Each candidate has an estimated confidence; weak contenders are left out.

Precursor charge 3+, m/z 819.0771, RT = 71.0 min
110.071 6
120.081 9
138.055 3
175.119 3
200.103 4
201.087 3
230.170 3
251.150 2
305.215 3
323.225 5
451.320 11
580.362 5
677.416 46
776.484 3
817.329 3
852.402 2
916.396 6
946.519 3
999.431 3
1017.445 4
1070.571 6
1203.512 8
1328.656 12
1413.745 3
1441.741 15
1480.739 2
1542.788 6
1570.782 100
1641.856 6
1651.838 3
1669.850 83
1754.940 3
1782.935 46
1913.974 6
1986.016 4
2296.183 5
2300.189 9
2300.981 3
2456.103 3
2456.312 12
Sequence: FHM(ox)VDGNVTGEFTDLVPEK(tmtpro)
Probability correct: 85%
Not ruled out: -
PTMs: oxidation on M3 and a TMTpro tag on K19
Intensity explained: 23%
Bond coverage: 8 of 18
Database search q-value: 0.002
Order taken from the database: F1-N7, G10-E11, F12-L15
Labelled peaks:
110.071,immonium H
120.081,immonium F
305.215,whole tag
451.320,y(1)
580.362,y(2)
677.416,y(3)
776.484,y(4)
817.329,b(7)
852.402,b(8)-CH4SO
916.396,b(8)
999.431,b(9)-H2O
1017.445,b(9)
1203.512,b(11)

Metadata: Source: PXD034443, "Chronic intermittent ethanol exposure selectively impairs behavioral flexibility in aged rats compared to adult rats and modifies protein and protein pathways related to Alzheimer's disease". Sample species: Rattus norvegicus. Conditions of this sample: material: hippocampus; time: young adult (8 weeks old at start); tmt mix: ethanol gavage and water gavage rats; fraction: 14. Proteins were subjected to digestion with trypsin. Measurements were performed with Q Exactive HF as the instrument.